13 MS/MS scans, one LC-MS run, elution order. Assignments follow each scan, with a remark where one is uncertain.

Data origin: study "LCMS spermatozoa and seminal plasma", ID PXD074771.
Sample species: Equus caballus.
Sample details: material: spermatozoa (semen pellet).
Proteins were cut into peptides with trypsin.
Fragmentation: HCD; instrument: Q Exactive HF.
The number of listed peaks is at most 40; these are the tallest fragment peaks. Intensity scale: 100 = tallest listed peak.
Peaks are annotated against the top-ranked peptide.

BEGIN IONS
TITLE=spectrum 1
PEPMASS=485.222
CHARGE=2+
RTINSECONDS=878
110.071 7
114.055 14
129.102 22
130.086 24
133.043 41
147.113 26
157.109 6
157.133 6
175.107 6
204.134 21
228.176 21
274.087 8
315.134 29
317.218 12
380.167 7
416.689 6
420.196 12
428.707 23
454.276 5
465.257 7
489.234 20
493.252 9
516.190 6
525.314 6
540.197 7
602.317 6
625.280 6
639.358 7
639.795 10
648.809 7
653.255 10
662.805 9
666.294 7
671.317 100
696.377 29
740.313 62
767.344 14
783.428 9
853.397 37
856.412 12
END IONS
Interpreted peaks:
ion	m/z
y1+ +K	147.113
y5+	666.294
y6+ +T	767.344
y1-H2O+	129.102
y1-NH3+	130.086
a2+	175.107
First choice: TTTEMQMK
Estimated probability: 80%
Alternatives: another sequence or form 20%

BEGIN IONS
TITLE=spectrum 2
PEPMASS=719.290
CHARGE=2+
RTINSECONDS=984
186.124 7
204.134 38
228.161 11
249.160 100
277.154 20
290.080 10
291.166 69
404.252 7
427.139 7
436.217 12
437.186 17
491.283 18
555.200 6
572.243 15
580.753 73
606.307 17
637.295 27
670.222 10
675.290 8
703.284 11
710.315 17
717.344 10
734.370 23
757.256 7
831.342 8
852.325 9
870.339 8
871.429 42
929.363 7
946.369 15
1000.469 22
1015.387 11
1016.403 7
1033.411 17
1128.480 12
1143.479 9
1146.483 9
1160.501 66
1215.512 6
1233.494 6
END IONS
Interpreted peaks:
ion	m/z
y8+	929.363
First choice: MTEFSEGDNHDR
Estimated probability: 55%
Alternatives: another sequence or form 45%

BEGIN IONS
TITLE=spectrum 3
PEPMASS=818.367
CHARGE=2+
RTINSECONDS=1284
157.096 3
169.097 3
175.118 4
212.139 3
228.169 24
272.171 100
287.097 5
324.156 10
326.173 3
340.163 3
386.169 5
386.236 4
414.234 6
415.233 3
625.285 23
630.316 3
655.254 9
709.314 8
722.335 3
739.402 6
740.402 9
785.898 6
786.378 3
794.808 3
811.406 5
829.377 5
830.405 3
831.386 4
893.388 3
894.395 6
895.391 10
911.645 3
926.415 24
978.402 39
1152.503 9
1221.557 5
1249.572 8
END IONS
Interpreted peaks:
ion	m/z
y1+ +R	175.118
y2+ +P	272.171
y8+	829.377
y9+ +P	926.415
y11+ +PE	1152.503
y12+ +P	1249.572
y12++	625.285
b2+ +VG	157.096
b5+ +GGD	386.169
b8+ +PPE	709.314
int. PA	169.097
int. GGGD	287.097
int. PPE	324.156
First choice: VGGGDPPEPGGC[Carbamidomethyl]PADPR as its M+1 isotope
Estimated probability: 90%

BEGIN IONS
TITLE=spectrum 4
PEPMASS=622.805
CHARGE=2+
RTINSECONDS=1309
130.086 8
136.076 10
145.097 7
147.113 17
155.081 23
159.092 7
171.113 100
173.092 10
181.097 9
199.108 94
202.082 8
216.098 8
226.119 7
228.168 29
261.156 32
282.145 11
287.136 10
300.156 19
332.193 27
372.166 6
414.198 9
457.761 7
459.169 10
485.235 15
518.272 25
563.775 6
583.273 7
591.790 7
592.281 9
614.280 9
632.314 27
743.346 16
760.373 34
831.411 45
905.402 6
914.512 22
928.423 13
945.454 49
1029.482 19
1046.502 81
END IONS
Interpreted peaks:
ion	m/z
y1+ +K	147.113
y2+ +N	261.156
y3+ +A	332.193
y4+ +W	518.272
y5+ +N	632.314
y6+ +Q	760.373
y7+ +A	831.411
y8+ +N	945.454
y9+ +T	1046.502
b2+ +[Delta:H(2)C(2)]-TA	199.108
b3+ +T	300.156
b4+ +N	414.198
b5+ +A	485.235
y1-NH3+	130.086
y6-NH3+	743.346
y8-NH3+	928.423
y9-NH3+	1029.482
b2-H2O+	181.097
b3-H2O+	282.145
a2+	171.113
int. AT-CO	145.097
int. AT-H2O	155.081
int. AT	173.092
int. TN	216.098
int. ATN	287.136
int. NWA	372.166
immonium W	159.092
First choice: [Delta:H(2)C(2)]-TATNAQNWANK
Estimated probability: 85%
Alternatives: another sequence or form 15%

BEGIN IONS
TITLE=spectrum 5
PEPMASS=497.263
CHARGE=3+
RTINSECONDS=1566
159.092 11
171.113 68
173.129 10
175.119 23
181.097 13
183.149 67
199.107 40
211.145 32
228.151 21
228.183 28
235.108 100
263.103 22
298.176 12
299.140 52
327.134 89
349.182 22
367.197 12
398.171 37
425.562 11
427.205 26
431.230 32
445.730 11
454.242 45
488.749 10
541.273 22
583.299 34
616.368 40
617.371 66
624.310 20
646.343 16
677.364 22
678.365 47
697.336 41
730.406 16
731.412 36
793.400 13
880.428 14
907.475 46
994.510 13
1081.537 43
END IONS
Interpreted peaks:
ion	m/z
y1+ +R	175.119
y3+ +HD	427.205
y6+ +NGV	697.336
y8++ +PL	454.242
y9+ +S	994.510
y10+ +S	1081.537
y10++	541.273
y12++ +PL	646.343
y12+++	431.230
b2+ +PT	199.107
y7-NH3+	793.400
y8-NH3++	445.730
y9-H2O++	488.749
b2-H2O+	181.097
a2+	171.113
int. PLS	298.176
First choice: PTPLSSPLNGVHDR
Estimated probability: 99%

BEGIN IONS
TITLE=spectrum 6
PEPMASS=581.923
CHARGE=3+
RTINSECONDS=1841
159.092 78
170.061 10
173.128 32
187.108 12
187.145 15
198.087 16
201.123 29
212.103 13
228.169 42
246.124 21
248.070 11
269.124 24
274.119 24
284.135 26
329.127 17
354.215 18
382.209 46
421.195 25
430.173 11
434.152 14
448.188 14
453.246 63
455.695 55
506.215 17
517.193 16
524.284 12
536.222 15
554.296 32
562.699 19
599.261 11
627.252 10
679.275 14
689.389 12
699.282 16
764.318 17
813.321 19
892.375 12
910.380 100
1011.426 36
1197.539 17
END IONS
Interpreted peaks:
ion	m/z
y3+ +HGA	284.135
y4+ +H	421.195
y5+ +D	536.222
y6+ +Y	699.282
y7+ +N	813.321
y8+ +P	910.380
y8++	455.695
y9+ +T	1011.426
y9++	506.215
y11+ +SV	1197.539
y11++	599.261
y12++ +C[Carbamidomethyl]	679.275
b2+ +IS	201.123
y8-H2O+	892.375
a2+	173.128
int. SV	187.108
int. PN	212.103
int. SW-CO	246.124
int. C[Carbamidomethyl]S	248.070
int. SW	274.119
int. SWC[Carbamidomethyl]	434.152
int. C[Carbamidomethyl]SVT	448.188
int. PNYDH	627.252
immonium W	159.092
First choice: ISWC[Carbamidomethyl]SVTPNYDHHGA
Estimated probability: 99%

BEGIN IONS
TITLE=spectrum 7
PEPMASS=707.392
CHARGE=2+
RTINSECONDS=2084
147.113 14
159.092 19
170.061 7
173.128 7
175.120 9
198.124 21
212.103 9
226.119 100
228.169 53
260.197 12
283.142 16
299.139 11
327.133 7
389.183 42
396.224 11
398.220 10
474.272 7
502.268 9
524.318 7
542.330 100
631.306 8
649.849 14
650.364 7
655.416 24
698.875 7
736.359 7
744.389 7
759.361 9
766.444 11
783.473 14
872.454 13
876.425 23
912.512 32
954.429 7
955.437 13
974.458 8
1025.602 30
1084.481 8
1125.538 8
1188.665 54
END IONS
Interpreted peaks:
ion	m/z
y1+ +K	147.113
y2+ +L	260.197
y5+ +PGQ	542.330
y6+ +L	655.416
y7+ +Q	783.473
y8+ +E	912.512
y9+ +L	1025.602
y10+ +Y	1188.665
b2+ +PQ	226.119
b3+ +Y	389.183
b4+ +L	502.268
b5+ +E	631.306
b6+ +Q	759.361
b7+ +L	872.454
y7-NH3+	766.444
a2+	198.124
a4+	474.272
p-NH3++	698.875
int. PGQ	283.142
int. QLPG	396.224
First choice: PQYLEQLPGQLK
Estimated probability: 99%

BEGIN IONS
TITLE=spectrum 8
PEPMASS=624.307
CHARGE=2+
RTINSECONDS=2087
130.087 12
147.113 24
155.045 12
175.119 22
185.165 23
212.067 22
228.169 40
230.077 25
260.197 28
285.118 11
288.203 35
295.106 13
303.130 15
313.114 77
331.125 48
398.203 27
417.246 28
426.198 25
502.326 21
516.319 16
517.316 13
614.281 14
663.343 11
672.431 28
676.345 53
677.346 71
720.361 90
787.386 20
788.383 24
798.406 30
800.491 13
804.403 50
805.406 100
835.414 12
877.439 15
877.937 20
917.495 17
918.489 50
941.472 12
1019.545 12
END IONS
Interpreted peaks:
ion	m/z
y1+ +R	175.119
y2+ +L	288.203
y3+ +E	417.246
y4+ +V	516.319
y5+ +C[Carbamidomethyl]	676.345
y6+ +Q	804.403
y7+ +L	917.495
b3+ +[Formyl]-GSG	230.077
b4+ +T	331.125
b2-H2O+	155.045
b3-H2O+	212.067
b4-H2O+	313.114
b5-H2O+	426.198
a4+	303.130
First choice: [Formyl]-GSGTLQC[Carbamidomethyl]VELR
Estimated probability: 85%
Alternatives: another sequence or form 15%

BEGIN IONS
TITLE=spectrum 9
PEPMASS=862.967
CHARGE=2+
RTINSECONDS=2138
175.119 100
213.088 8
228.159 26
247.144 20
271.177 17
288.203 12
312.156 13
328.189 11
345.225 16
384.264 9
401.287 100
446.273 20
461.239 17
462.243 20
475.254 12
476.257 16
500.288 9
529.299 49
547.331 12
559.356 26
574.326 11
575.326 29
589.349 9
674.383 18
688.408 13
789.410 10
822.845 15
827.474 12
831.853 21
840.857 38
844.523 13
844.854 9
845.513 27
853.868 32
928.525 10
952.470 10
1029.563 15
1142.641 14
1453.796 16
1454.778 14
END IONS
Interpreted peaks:
ion	m/z
y5+	529.299
y9+	827.474
y10+ +T	928.525
y11+ +T	1029.563
y12+ +L	1142.641
y15+ +PDV	1453.796
First choice: AAQPDVLTTGAGIPIGDK as its M+1 isotope
Estimated probability: 90%

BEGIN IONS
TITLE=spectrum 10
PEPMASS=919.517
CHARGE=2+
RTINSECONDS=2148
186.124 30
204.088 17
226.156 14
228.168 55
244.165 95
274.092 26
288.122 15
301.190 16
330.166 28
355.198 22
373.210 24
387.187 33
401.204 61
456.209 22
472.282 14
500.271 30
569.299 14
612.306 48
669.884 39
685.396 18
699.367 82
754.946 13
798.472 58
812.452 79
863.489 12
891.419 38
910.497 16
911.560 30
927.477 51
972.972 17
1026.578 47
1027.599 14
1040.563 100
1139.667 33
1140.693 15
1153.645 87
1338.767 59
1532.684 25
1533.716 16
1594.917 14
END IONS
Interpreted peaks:
ion	m/z
y2+ +PK	244.165
y3+ +E	373.210
y6+ +PTQ	699.367
y7+ +L	812.452
y8+ +D	927.477
y9+ +L	1040.563
y10+ +I	1153.645
y11+ +K[Carbamidomethyl]	1338.767
y11++	669.884
y13++ +AV	754.946
b3+ +ITD	330.166
b4+ +A	401.204
b5+ +V	500.271
b6+ +K[Carbamidomethyl]	685.396
b7+ +I	798.472
b8+ +L	911.560
b9+ +D	1026.578
b10+ +L	1139.667
y2-H2O+	226.156
y3-H2O+	355.198
int. TDA	288.122
int. TDAV	387.187
int. PTQE	456.209
First choice: ITDAVK[Carbamidomethyl]ILDLPTQEPK
Estimated probability: 90%

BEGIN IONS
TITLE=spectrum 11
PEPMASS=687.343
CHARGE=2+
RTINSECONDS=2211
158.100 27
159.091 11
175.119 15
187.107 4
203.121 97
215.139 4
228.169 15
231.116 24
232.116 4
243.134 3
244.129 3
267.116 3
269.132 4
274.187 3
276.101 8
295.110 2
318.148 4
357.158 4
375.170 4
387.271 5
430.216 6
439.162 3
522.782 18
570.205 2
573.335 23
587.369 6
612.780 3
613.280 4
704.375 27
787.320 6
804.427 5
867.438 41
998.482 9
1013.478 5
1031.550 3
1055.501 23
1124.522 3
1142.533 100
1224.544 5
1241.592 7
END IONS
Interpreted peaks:
ion	m/z
y1+ +R	175.119
y4+ +LIW	587.369
y8++	522.782
b7+	787.320
a2+	187.107
immonium W	159.091
First choice: [Formyl]-SVDGREDLIWR
Estimated probability: 30%
Alternatives: another sequence or form 70%

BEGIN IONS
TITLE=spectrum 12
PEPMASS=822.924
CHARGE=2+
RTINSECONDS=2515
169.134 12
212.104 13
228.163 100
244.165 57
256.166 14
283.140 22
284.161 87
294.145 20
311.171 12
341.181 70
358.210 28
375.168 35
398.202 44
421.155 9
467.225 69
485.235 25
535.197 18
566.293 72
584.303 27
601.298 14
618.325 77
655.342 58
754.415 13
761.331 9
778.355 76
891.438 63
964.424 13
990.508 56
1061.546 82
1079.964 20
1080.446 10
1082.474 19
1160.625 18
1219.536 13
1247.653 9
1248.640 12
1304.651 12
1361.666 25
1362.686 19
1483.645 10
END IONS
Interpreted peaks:
ion	m/z
y2+ +PK	244.165
y3+ +N	358.210
y5+ +PY	618.325
y6+ +C[Carbamidomethyl]	778.355
y7+ +L	891.438
y8+ +V	990.508
y9+ +A	1061.546
y10+ +V	1160.625
y11+ +S	1247.653
y12+ +G	1304.651
b3+ +[Formyl]-GVV	284.161
b4+ +G	341.181
b5+ +G	398.202
b6+ +S	485.235
b7+ +V	584.303
b8+ +A	655.342
b9+ +V	754.415
y5-NH3+	601.298
y6-NH3+	761.331
b6-H2O+	467.225
b7-H2O+	566.293
a3+	256.166
int. NP	212.104
int. PYN	375.168
int. C[Carbamidomethyl]PY	421.155
int. C[Carbamidomethyl]PYN	535.197
First choice: [Formyl]-GVVGGSVAVLC[Carbamidomethyl]PYNPK
Estimated probability: 90%

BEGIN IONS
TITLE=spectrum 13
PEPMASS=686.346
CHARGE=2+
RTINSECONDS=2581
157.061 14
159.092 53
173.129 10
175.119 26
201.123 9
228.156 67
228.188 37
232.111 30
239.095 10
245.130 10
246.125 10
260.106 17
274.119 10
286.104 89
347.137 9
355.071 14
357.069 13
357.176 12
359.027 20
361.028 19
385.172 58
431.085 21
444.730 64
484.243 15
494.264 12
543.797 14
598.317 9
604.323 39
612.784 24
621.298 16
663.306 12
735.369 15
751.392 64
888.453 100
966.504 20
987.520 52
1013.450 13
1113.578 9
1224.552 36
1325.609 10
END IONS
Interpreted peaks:
ion	m/z
y1+ +R	175.119
y5+	604.323
y6+ +F	751.392
y7+ +H	888.453
y7++	444.730
y8+ +V	987.520
y8++	494.264
y9++ +V	543.797
b2+ +[Formyl]-GA	157.061
b3+ +E	286.104
b4+ +V	385.172
b5+ +V	484.243
b6+ +H	621.298
b9+ +FMN	1013.450
a4+	357.176
First choice: [Formyl]-GAEVVHFMNALR
Estimated probability: 85%
Alternatives: another sequence or form 15%